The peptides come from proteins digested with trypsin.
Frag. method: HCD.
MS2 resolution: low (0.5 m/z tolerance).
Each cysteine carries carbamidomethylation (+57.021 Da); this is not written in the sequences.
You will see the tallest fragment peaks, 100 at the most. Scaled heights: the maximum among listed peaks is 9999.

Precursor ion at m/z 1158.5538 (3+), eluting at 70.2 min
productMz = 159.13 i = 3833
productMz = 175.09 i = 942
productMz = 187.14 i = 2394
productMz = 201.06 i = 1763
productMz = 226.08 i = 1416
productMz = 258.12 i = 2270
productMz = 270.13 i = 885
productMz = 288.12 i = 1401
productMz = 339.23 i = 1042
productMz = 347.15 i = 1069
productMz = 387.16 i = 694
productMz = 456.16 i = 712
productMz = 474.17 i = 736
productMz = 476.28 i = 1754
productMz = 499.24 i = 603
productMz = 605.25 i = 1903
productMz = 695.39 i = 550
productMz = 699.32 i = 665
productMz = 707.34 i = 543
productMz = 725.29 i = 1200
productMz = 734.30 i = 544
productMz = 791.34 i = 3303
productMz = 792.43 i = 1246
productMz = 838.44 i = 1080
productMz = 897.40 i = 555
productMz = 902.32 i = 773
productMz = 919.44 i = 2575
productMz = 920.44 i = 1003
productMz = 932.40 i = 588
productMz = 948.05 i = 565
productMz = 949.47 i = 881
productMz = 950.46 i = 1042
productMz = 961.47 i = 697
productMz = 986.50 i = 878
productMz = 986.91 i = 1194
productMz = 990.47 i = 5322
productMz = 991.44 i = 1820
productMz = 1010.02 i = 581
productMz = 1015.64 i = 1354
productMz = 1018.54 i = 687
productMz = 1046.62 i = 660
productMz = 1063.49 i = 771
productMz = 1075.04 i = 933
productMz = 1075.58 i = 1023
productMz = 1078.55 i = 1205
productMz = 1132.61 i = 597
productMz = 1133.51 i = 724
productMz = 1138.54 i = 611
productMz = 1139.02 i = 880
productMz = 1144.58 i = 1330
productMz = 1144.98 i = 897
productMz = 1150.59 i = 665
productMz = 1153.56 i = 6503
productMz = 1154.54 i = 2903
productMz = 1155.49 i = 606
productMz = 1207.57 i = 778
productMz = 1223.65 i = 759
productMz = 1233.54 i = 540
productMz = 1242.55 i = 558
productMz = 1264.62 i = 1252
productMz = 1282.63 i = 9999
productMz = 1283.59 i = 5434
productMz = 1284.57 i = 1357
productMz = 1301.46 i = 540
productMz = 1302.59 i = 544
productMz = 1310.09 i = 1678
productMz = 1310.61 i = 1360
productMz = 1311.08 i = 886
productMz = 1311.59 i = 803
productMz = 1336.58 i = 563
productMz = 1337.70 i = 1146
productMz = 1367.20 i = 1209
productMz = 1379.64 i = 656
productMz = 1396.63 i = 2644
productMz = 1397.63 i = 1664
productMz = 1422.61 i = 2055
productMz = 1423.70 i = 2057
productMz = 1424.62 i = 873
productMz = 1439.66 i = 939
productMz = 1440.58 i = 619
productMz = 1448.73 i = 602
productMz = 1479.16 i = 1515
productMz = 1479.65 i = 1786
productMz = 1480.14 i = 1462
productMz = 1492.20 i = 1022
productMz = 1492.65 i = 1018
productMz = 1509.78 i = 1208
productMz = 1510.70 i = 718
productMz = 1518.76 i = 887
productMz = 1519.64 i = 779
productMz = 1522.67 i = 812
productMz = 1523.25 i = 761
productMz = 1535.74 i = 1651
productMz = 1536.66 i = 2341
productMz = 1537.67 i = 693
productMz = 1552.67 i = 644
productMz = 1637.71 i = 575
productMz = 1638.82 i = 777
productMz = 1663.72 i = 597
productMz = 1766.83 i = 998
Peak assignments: 175.09 y1 +R, 347.15 y3 +AT, 476.28 y4 +E, 605.25 y5 +E, 791.34 y6 +W, 919.44 y7 +Q, 990.47 y8 +A, 1153.56 y9 +Y, 1282.63 y10 +E, 1439.66 y11 +R(+0.98), 1552.67 y12 +L, 187.14 b2 +SV, 258.12 b3 +A, 387.16 b4 +E, 474.17 b5 +S, 699.32 b7 +PQ, 949.47 b9 +LH, 1078.55 b10 +E, 1207.57 b11 +E, 1336.58 b12 +E, 1423.70 b13 +S, 1536.66 b14 +L, 897.40 b16(2+) +KE, 961.47 b17(2+) +Q, 1242.55 b21(2+), 902.32 y7-17, 1264.62 y10-18, 1422.61 y11-17, 1663.72 y13-17, 456.16 b5-18, 932.40 b9-17, 1518.76 b14-18, 159.13 Imm-W, 792.43 y6 isotope, 920.44 y7 isotope, 991.44 y8 isotope, 1154.54 y9 isotope, 1283.59 y10 isotope, 1424.62 b13 isotope, 1440.58 y11 isotope, 1519.64 b14-18 isotope, 1537.67 b14 isotope
Sequence: SVAESPQLHEEESLKEQLR(+0.98)EYAQWEEATR, probability 98%
Cleavages seen: 23 of 28 | Neutral mass: 3472.640 Da | Order not shown by the fragments: S1-V2, P6-Q7, L8-H9, K15-E16, A27-T28